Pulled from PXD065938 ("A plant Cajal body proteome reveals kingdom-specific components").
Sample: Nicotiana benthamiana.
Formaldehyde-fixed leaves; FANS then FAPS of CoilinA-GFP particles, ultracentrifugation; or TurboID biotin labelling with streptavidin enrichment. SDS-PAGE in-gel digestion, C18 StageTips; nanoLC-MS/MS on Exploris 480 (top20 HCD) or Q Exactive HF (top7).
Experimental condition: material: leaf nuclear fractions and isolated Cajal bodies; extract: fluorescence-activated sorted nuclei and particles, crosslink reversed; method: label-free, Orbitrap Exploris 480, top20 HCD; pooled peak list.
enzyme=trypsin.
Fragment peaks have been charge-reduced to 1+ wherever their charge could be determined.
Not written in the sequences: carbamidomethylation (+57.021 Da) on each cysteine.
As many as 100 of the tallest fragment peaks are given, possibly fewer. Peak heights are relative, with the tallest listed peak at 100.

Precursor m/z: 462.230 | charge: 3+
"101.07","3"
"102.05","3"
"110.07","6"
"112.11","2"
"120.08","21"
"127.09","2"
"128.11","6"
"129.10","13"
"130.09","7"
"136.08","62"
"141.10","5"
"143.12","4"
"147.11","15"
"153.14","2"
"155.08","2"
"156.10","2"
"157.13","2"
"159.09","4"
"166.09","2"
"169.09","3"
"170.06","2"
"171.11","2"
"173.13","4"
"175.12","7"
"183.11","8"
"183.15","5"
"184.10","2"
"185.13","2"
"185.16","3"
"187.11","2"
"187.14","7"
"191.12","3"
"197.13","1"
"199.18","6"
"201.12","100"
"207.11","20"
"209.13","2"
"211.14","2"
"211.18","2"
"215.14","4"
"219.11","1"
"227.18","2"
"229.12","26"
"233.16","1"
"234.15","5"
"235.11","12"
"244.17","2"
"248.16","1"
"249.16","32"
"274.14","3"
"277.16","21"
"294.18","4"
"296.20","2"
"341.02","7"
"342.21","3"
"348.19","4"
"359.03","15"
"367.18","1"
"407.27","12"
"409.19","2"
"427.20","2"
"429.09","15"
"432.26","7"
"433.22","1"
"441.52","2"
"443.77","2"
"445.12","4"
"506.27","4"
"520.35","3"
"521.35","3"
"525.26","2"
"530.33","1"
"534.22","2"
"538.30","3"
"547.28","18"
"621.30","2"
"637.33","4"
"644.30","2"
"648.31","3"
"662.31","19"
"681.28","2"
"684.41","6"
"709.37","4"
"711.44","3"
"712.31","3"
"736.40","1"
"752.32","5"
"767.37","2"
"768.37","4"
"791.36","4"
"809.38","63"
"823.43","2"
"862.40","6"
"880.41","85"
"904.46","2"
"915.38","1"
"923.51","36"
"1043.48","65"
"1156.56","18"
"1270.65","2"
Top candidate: DLIYAFDDREK (confidence 99%)
Mods: none
Calculated mass: 1383.6670 Da
Backbone bonds with an ion: 8 of 10
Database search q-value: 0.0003
Precursor neutral mass: 1383.668 Da
Order not shown by the fragments: D1-L2, R9-E10
Matched peaks:
y1: 147.11
y3: 432.26
y4: 547.28
y4(2+): 274.14
y5: 662.31
y6: 809.38
y7: 880.41
y8: 1043.48
y9: 1156.56
b2: 229.12
b3: 342.21
y1-H2O: 129.10
y1-NH3: 130.09
y5-H2O: 644.30
y6-H2O: 791.36
y7-H2O: 862.40
a2: 201.12
internal AF-CO: 191.12
internal LI-CO: 199.18
internal YA-CO: 207.11
internal AF: 219.11
internal LI: 227.18
internal YA: 235.11
internal IY-CO: 249.16
internal IY: 277.16
internal IYA: 348.19
Imm-E: 102.05
Imm-F: 120.08
Imm-Y: 136.08